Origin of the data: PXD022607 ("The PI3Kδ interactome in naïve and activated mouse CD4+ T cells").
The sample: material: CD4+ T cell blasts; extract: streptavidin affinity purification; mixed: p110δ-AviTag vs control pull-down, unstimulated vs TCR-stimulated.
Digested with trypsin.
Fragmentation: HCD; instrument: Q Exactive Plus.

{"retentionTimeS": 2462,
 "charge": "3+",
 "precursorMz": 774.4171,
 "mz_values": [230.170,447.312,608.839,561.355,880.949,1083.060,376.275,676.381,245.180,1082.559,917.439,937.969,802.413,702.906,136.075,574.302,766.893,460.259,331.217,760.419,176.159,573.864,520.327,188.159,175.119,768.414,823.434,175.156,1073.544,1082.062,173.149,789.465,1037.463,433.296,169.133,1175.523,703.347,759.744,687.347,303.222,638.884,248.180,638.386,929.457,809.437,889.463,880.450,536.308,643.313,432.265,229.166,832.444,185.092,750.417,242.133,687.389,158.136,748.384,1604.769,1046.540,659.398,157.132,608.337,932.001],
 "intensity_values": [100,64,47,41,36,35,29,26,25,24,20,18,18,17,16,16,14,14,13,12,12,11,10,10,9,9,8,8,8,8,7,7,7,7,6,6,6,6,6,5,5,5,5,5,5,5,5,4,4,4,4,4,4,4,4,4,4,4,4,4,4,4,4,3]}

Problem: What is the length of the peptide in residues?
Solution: Residue count: 14.

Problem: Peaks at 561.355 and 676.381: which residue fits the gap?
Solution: Observed difference: 115.026. Matching residue: asparagine (N) with deamidation. Residue mass: 115.027.

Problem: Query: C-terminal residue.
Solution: Lysine [K].

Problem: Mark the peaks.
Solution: y1 +K[+229.1629] at 376.275, y2 +A at 447.312, y3 +N at 561.355, y4 +N[+0.9840] at 676.381, y5 +L at 789.465, y6^2+ +K[+229.1629] at 573.864, y7^2+ +E at 638.386, y8^2+ +E at 702.906, y9^2+ +D at 760.419, b1 +[+229.1629]-T at 331.217, b2 +E at 460.259, b3 +N at 574.302, b4 +L at 687.389, b5 +D at 802.413, b6 +D at 917.439, b8 +EE at 1175.523, b9^2+ +K[+229.1629] at 766.893, b10^2+ +L at 823.434, b11^2+ +N[+0.9840] at 880.949, b12^2+ +N at 937.969, b12-17^2+ at 929.457, a1 at 303.222, a2 at 432.265, precursor-18^3+ at 768.414, cleaved tag at 230.170, y7^2+ iso1 at 638.884

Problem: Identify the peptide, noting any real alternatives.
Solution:
* [+229.1629]-TENLDDEEK[+229.1629]LN[+0.9840]NAK[+229.1629] [very high, 98%]

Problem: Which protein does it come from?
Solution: Plastin-2 (Lcp1, Q61233), residues 571 to 584.